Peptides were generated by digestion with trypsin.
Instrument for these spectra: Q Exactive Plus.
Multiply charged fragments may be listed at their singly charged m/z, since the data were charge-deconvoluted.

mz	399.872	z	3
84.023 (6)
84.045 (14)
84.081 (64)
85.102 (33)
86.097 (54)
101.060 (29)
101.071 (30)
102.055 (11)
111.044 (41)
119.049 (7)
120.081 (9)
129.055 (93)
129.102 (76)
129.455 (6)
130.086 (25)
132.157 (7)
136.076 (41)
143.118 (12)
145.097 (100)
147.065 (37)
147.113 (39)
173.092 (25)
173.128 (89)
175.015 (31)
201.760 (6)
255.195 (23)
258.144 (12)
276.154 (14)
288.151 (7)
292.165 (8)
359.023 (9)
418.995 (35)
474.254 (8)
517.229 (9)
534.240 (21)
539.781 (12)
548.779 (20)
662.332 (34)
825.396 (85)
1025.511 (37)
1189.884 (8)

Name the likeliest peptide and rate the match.
TASIYKEEEK
Match confidence: confident, 99%
Other contenders: none found

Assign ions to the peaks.
84.05 -> Imm-E-H2O | 84.08 -> Imm-K-NH3 | 86.10 -> Imm-L/I | 102.06 -> Imm-E | 129.10 -> y1-H2O | 130.09 -> y1-NH3 | 136.08 -> Imm-Y | 145.10 -> a2 | 147.11 -> y1 | 173.09 -> b2 | 258.14 -> y2-H2O | 276.15 -> y2 | 292.17 -> internal YK | 534.24 -> y4 | 548.78 -> y9 2+ | 662.33 -> y5 | 825.40 -> y6 | 1025.51 -> y8

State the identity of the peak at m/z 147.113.
The signal at m/z 147.113 is annotated y1: the last residue (K), charge 1+.

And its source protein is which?
GLPGLI family protein (BKM63_08405, A0A1J7BW28), residues 74 to 83; the same sequence is also encoded elsewhere (other genes: 1).